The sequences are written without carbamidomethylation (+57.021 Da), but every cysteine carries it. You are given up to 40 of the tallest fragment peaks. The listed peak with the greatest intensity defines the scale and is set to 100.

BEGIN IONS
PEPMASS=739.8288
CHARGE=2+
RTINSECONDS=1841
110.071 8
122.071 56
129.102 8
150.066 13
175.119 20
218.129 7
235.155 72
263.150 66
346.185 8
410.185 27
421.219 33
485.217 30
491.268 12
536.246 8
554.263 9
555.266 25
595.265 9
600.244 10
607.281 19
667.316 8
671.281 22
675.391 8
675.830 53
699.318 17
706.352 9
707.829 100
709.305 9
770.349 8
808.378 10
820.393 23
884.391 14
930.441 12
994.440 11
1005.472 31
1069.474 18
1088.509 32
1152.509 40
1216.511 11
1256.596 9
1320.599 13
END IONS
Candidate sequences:
* [+27.9949]-HIMGQNVADYM[+15.9949]R | 70%
Measured neutral mass: 1477.643 Da
Labelled peaks:
  110.071 H immonium
  175.119 y1
  410.185 b3
  421.219 y3-CH4SO
  485.217 y3
  536.246 y4-CH4SO
  595.265 b5
  600.244 y4
  607.281 y5-CH4SO
  671.281 y5
  706.352 y6-CH4SO
  707.829 precursor-CH4SO^2
  709.305 b6
  770.349 y6
  808.378 b7
  820.393 y7-CH4SO
  884.391 y7
  994.440 b9
  1005.472 y9-CH4SO
  1069.474 y9

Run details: Taxonomy: Homo sapiens. Sample conditions: strain: VCaP; material: prostate cancer cell line. Digested with trypsin. Fragmentation: HCD; instrument: Q Exactive Plus.